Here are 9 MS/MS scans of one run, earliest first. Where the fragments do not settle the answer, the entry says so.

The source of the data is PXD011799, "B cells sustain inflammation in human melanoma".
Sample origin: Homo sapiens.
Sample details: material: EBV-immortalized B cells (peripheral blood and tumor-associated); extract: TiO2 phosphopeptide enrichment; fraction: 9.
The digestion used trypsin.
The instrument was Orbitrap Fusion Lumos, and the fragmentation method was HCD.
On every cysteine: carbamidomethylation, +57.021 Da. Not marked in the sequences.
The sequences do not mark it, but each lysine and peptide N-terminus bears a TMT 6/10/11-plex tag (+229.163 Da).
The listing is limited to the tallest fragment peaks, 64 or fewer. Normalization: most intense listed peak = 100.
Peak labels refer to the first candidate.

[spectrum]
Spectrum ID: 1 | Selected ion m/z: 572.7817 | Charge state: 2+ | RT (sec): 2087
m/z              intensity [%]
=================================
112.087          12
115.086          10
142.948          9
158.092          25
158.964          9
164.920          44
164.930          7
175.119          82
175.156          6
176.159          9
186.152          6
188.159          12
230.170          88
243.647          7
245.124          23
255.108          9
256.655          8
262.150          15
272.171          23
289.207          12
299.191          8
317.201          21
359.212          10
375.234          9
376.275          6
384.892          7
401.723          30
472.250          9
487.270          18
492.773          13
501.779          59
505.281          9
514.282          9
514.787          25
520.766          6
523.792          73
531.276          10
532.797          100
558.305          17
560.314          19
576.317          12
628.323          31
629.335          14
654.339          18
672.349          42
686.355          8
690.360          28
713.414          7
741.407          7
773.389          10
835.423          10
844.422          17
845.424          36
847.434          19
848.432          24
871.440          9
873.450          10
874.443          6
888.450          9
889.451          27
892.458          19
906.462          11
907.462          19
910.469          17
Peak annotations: y1 at 175.119, y2 at 262.150, y3 at 375.234, y5 at 560.314, b1 at 317.201, y1-17 at 158.092, y2-17 at 245.124, y4-17 at 472.250, y6-98 at 629.335, b3-98 at 487.270, b4-98 at 558.305, b5-98 at 672.349, a1 at 289.207, p-98^2+ at 523.792, Imm-R-17 at 112.087, whole tag at 230.170
Suggested sequence: STS[Phospho]ANISR
Confidence in the match: fairly confident, 95%
Theoretical neutral mass: 1143.5488 Da
Explained intensity: 37%
Bond coverage: 5 of 7
From protein: Potassium voltage-gated channel subfamily KQT member 5 (KCNQ5, Q9NR82)

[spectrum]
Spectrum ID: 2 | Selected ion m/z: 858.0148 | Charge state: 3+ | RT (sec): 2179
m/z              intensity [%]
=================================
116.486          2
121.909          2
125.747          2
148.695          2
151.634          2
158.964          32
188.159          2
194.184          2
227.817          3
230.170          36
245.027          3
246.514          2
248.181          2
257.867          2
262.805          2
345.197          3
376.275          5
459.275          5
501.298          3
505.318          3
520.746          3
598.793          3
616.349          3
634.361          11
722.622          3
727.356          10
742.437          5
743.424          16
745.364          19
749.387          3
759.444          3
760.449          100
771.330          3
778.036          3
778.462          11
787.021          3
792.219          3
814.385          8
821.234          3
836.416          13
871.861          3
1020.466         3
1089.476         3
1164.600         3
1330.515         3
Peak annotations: y1 at 376.275, y2 at 505.318, y3 at 634.361, y4 at 749.387, y5 at 836.416, b1 at 345.197, b2 at 501.298, b4 at 745.364, y3-18 at 616.349, y7-98 at 1020.466, b4-18 at 727.356, b5-98 at 814.385, b7-98^2+ at 520.746, b8-98^2+ at 598.793, whole tag at 230.170
Suggested sequence: DREDS[Phospho]PERCS[Phospho]DSDEEK
Confidence in the match: fairly confident, 90%
Other candidates: DREDS[Phospho]PERCSDS[Phospho]DEEK (doubtful, 10%)
The fragments leave the site open.
Theoretical neutral mass: 2571.0239 Da
Explained intensity: 35%
Bond coverage: 8 of 15
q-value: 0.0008
From protein: Clathrin interactor 1 (CLINT1, Q14677)

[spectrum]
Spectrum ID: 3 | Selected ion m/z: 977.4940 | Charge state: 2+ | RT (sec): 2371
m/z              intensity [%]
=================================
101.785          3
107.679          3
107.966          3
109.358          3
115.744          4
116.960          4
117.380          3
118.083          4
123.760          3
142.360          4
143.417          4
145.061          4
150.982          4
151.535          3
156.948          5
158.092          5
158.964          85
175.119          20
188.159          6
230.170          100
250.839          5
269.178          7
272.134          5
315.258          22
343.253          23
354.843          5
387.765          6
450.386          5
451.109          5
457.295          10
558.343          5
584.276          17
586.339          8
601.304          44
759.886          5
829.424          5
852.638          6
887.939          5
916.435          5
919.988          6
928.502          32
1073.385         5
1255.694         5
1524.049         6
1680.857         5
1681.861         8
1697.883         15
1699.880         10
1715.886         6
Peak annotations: y1 at 175.119, y5 at 601.304, b1 at 343.253, b2 at 457.295, b3 at 586.339, b5 at 829.424, y1-17 at 158.092, y2-17 at 272.134, y5-17 at 584.276, b7-98 at 1255.694, a1 at 315.258, a3 at 558.343, p-98^2+ at 928.502, whole tag at 230.170
Suggested sequence: INENEKS[Phospho]PSQNR
Confidence in the match: confident, 99%
Theoretical neutral mass: 1952.9723 Da
Explained intensity: 54%
Bond coverage: 6 of 11
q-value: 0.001
From protein: Fizzy-related protein homolog (FZR1, Q9UM11)

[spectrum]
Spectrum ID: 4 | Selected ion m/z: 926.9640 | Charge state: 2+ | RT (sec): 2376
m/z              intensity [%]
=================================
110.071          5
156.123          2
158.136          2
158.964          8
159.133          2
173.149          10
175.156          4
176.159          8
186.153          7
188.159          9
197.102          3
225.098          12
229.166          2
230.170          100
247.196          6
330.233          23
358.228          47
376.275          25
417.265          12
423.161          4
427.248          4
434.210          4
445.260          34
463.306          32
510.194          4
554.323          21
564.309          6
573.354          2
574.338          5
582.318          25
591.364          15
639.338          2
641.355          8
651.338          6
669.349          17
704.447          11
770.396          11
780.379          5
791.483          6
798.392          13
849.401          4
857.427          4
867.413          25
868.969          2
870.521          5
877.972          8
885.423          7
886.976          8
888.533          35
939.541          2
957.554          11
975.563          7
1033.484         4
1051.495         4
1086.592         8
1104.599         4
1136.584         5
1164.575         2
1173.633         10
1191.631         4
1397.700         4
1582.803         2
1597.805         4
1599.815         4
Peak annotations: y1 at 376.275, y2 at 463.306, y3 at 591.364, y4 at 704.447, y5 at 791.483, y6 at 888.533, b1 at 358.228, b2 at 445.260, b3 at 582.318, b4 at 669.349, b5 at 798.392, y3-18 at 573.354, y3-17 at 574.338, y6-18 at 870.521, y7-98 at 957.554, y8-98 at 1086.592, y9-98 at 1173.633, b2-18 at 427.248, b3-18 at 564.309, b4-18 at 651.338, b5-18 at 780.379, b6-98 at 867.413, b6-98^2+ at 434.210, b8-98 at 1051.495, b9-98 at 1164.575, a1 at 330.233, a2 at 417.265, a3 at 554.323, a4 at 641.355, a5 at 770.396, p-98^2+ at 877.972, int(SH-28) at 197.102, int(SH) at 225.098, Imm-H at 110.071, whole tag at 230.170
Suggested sequence: QSHSES[Phospho]PSLQSK
Confidence in the match: confident, 98%
Theoretical neutral mass: 1851.9134 Da
Explained intensity: 81%
Bond coverage: 11 of 11
From protein: Serine/arginine repetitive matrix protein 2 (SRRM2, Q9UQ35)

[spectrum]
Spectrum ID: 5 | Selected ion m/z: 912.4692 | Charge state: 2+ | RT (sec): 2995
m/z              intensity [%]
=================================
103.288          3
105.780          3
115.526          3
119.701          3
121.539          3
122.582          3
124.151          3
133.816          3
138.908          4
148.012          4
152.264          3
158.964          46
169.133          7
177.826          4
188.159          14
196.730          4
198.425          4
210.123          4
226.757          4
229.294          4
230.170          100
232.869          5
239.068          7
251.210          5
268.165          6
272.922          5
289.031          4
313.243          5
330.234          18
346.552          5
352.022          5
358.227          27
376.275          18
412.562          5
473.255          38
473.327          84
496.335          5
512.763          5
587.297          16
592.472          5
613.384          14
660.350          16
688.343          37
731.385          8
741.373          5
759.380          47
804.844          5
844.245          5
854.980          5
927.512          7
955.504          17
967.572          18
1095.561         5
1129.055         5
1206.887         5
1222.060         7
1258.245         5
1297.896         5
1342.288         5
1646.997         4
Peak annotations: y1 at 376.275, y2 at 473.327, b1 at 358.227, b2 at 473.255, b4 at 587.297, b5 at 688.343, b6 at 759.380, b8 at 955.504, y4-98 at 613.384, y8-98 at 967.572, b6-18 at 741.373, b10-18 at 1095.561, a1 at 330.234, a5 at 660.350, a6 at 731.385, a8 at 927.512, int(APV) at 268.165, whole tag at 230.170
Suggested sequence: QDGGTAPVASAS[Phospho]PK
Confidence in the match: fairly confident, 90%
Other candidates: QDGGTAPVAS[Phospho]ASPK (doubtful, 5%)
The fragments leave the site open.
Theoretical neutral mass: 1822.9232 Da
Explained intensity: 67%
Bond coverage: 8 of 13
From protein: RNA-binding protein 15 (RBM15, Q96T37)

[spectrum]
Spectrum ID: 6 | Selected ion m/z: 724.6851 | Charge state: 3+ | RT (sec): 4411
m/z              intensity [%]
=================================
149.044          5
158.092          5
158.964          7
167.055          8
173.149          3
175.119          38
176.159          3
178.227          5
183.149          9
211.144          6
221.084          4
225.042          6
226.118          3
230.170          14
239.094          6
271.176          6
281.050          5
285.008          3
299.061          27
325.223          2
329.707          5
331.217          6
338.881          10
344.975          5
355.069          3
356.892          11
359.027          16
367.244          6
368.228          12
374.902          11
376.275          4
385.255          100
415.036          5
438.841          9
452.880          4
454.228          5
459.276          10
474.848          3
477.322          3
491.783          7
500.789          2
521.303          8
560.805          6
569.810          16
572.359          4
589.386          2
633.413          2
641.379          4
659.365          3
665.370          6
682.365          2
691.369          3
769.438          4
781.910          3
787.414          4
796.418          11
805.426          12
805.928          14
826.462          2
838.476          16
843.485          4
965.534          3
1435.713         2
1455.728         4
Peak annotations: y1 at 175.119, y3 at 385.255, y7 at 838.476, b1 at 331.217, b2 at 459.276, b3 at 572.359, y1-17 at 158.092, y2-17 at 271.176, y3-18 at 367.244, y3-17 at 368.228, b4-98 at 641.379, b5-98 at 769.438, b6-98 at 826.462, b7-98^2+ at 491.783, int(PL-28) at 183.149, int(PL) at 211.144, int(PQ) at 226.118, int(PQLD) at 454.228, whole tag at 230.170
Suggested sequence: TQLS[Phospho]QGRSS[Phospho]PQLDPLR
Confidence in the match: leaning, 70%
Other candidates: TQLSQGRS[Phospho]S[Phospho]PQLDPLR (doubtful, 15%); TQLS[Phospho]QGRS[Phospho]SPQLDPLR (doubtful, 15%)
The fragments leave the site open.
From protein: Protein LSM14 homolog A (LSM14A, Q8ND56)

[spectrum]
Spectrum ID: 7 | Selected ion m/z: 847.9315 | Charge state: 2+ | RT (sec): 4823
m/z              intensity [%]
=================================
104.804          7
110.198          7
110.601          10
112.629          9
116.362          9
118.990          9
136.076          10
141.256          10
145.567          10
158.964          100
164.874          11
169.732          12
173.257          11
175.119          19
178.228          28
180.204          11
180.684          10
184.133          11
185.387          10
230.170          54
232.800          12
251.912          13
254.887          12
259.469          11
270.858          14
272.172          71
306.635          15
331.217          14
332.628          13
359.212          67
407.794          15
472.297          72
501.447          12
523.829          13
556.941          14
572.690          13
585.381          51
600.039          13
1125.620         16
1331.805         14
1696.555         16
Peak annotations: y1 at 175.119, y2 at 272.172, b1 at 359.212, b2 at 472.297, b3 at 585.381, a1 at 331.217, whole tag at 230.170
Suggested sequence: ELILGSETPSS[Phospho]PR
Confidence in the match: tentative, 50%
Other candidates: ELILGS[Phospho]ETPSSPR (doubtful, 20%); ELILGSET[Phospho]PSSPR (doubtful, 15%); ELILGSETPS[Phospho]SPR (doubtful, 5%)
The fragments leave the site open.
From protein: Adrenocortical dysplasia protein homolog (ACD, Q96AP0)

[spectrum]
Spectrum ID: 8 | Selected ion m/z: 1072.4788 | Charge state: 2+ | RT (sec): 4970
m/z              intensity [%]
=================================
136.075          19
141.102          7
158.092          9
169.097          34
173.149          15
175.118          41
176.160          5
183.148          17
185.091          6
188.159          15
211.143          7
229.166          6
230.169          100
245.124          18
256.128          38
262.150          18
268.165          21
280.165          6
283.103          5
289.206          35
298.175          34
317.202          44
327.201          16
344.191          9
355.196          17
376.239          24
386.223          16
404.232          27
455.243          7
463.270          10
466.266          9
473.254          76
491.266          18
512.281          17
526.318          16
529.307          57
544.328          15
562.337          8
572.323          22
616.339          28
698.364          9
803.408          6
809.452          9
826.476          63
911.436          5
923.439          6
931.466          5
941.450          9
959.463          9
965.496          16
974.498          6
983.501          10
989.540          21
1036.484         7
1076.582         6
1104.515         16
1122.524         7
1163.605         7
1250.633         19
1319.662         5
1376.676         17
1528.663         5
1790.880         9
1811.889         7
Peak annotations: y1 at 175.118, y2 at 262.150, y5 at 529.307, y6 at 616.339, y8 at 826.476, y9 at 989.540, y11 at 1163.605, y12 at 1250.633, b1 at 317.202, b2 at 404.232, y1-17 at 158.092, y2-17 at 245.124, y3-17 at 344.191, y5-17 at 512.281, y8-17 at 809.452, y13-98 at 1319.662, y14-98 at 1376.676, b2-18 at 386.223, b3-98 at 473.254, b4-98 at 572.323, a1 at 289.206, a2 at 376.239, int(PA-28) at 141.102, int(PA) at 169.097, int(PI-28) at 183.148, int(SP) at 185.091, int(PI) at 211.143, int(SPA) at 256.128, int(PAV) at 268.165, int(PIS-18) at 280.165, int(PIS) at 298.175, int(SPAV) at 355.196, int(PISPA) at 466.266, Imm-Y at 136.075, whole tag at 230.169
Suggested sequence: SSS[Phospho]VGS[Phospho]SSSYPISPAVSR
Confidence in the match: fairly confident, 90%
Theoretical neutral mass: 2142.9439 Da
Explained intensity: 76%
Bond coverage: 10 of 17
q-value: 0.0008
From protein: Plectin (PLEC, Q15149)

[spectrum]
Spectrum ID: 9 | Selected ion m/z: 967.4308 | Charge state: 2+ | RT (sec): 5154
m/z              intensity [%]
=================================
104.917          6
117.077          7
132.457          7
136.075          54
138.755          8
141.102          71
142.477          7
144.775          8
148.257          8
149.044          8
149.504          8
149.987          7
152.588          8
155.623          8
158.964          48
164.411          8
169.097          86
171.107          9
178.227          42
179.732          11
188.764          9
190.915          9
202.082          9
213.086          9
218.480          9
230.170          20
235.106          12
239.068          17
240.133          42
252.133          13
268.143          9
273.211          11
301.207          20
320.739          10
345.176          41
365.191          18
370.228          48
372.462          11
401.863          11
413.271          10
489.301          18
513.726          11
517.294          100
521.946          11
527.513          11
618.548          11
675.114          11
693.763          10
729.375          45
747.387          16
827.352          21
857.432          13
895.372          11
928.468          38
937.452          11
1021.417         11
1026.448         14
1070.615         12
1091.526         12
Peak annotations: y4 at 345.176, b1 at 301.207, b5 at 827.352, b7 at 1026.448, b2-98 at 370.228, b3-98 at 517.294, b5-98 at 729.375, b6-98 at 857.432, b7-98 at 928.468, b8-98 at 1091.526, a1 at 273.211, int(PAA) at 240.133, Imm-Y at 136.075, whole tag at 230.170
Suggested sequence: AS[Phospho]FPDQAYANSQPAAS
Confidence in the match: confident, 99%
Theoretical neutral mass: 1932.8458 Da
Explained intensity: 42%
Bond coverage: 4 of 15
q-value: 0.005
From protein: Signaling threshold-regulating transmembrane adapter 1 (SIT1, Q9Y3P8)